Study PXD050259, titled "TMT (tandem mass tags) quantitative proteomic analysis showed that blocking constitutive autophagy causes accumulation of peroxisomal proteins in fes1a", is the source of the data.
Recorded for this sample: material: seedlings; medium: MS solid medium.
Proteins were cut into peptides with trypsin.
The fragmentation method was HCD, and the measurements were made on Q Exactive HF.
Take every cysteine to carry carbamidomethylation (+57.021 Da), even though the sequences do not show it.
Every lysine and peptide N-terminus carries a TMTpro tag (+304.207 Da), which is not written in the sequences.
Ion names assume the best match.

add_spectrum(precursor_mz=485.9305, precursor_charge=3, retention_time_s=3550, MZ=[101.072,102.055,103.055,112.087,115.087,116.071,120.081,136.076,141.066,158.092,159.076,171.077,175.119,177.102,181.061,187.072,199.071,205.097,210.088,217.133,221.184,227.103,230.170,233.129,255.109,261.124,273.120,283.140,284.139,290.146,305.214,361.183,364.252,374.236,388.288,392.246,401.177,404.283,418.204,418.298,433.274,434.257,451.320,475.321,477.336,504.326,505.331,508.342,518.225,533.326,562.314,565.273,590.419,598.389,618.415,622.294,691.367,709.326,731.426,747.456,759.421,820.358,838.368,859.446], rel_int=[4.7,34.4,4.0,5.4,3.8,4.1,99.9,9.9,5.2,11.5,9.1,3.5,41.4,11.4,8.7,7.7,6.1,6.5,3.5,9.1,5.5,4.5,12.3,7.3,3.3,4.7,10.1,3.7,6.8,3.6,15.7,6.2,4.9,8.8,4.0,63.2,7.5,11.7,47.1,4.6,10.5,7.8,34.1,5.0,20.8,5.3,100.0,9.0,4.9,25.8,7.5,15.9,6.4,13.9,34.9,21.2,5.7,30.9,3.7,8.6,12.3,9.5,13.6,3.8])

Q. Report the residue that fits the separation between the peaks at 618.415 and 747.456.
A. The separation is 129.041, consistent with glutamate (E) at residue mass 129.043.

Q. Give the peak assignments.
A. y1 = 175.119; y2 = 290.146; y3 = 361.183; y4 = 418.204; y5 = 565.273; y5(2+) = 283.140; y6 = 622.294; y7 = 709.326; y8 = 838.368; b1 = 392.246; b2 = 505.331; b3 = 618.415; b4 = 747.456; y1-NH3 = 158.092; y2-NH3 = 273.120; y4-NH3 = 401.177; y8-H2O = 820.358; a1 = 364.252; a2 = 477.336; a3 = 590.419; int AD-CO = 159.076; int GF-CO = 177.102; int AD = 187.072; int GF = 205.097; imm. E = 102.055; imm. R-NH3 = 112.087; imm. F = 120.081; intact tag = 305.214

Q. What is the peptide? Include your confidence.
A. SLIESGFGADR
Match probability: 99%

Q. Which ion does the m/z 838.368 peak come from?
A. Ion y8 is the peak at m/z 838.368: the last 8 residues (ESGFGADR), charge 1+.

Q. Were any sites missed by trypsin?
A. Zero.

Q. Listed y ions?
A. y1, y2, y3, y4, y5, y6, y7 and y8.

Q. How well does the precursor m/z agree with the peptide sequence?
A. A theoretical m/z of 485.9303 puts the error at +0.5 ppm.